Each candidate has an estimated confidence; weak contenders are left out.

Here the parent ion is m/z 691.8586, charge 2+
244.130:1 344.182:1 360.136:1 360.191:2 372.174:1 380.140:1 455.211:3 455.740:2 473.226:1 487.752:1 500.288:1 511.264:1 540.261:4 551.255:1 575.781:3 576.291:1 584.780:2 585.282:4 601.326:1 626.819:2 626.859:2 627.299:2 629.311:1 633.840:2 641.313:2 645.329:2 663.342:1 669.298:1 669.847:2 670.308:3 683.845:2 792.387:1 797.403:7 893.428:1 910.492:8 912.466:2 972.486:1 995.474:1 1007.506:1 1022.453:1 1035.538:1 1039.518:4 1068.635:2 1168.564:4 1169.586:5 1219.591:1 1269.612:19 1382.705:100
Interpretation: ITEELKEYETK
Certainty: confident
Formula: C61H99N13O23
Precursor error: +3.6 ppm
Intensity explained: 30%
Protein match: DNA mismatch repair protein MutS (mutS, A5FJ63)
Species: Flavobacterium johnsoniae
Cleavage: one end was not made by the enzyme
Residues the ladder does not order: Y8-K11
Ion assignments:
  344.18 b(3)
  360.14 int. TEE
  372.17 int. EEL
  455.21 b(4)-H2O
  455.74 y(7)++
  473.23 b(4)
  511.26 y(8)-H2O++
  540.26 y(4)
  575.78 y(9)-H2O++
  584.78 y(9)++
  669.30 y(5)
  797.40 y(6)
  910.49 y(7)
  1039.52 y(8)
  1168.56 y(9)
  1219.59 b(10)-NH3
  1269.61 y(10)

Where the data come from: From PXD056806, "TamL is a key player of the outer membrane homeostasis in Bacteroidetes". Taxonomy: Flavobacterium johnsoniae. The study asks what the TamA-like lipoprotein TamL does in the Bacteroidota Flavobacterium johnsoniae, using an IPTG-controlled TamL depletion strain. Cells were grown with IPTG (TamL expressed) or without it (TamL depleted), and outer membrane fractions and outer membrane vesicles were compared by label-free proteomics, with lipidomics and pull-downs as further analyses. Sample conditions: medium: CYE medium. The sample was digested using trypsin. MS used: timsTOF Pro.